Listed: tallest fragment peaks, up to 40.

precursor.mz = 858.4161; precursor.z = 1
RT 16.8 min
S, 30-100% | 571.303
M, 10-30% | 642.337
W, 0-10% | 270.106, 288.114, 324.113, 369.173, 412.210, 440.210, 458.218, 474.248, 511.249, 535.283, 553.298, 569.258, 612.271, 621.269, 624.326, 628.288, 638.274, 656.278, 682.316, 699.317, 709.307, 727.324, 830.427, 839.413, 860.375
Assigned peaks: y5 = 474.248, y6 = 571.303, y7 = 642.337, b3 = 288.114, b6 = 569.258, b7 = 656.278, b8 = 727.324, y6-H2O = 553.298, y7-H2O = 624.326, b7-H2O = 638.274, b8-H2O = 709.307, a7 = 628.288, a8 = 699.317, int(PPSS) = 369.173, int(PPSSA) = 440.210
Sequence: DTAPPSSAL, firm
Mods: none
Chemical formula: C36H59N9O15
Explained intensity: 89%
Bonds covered: 6 of 8
Protein: Lysine-specific demethylase 3B (KDM3B, Q7LBC6)
Protein positions: 1214-1222
Order not shown by the fragments: D1-T2, P5-S6

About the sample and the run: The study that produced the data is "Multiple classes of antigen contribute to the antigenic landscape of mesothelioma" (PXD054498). The sample derives from Homo sapiens. Enzyme field: none; sample not digested. Recorded on Bruker Daltonics timsTOF series.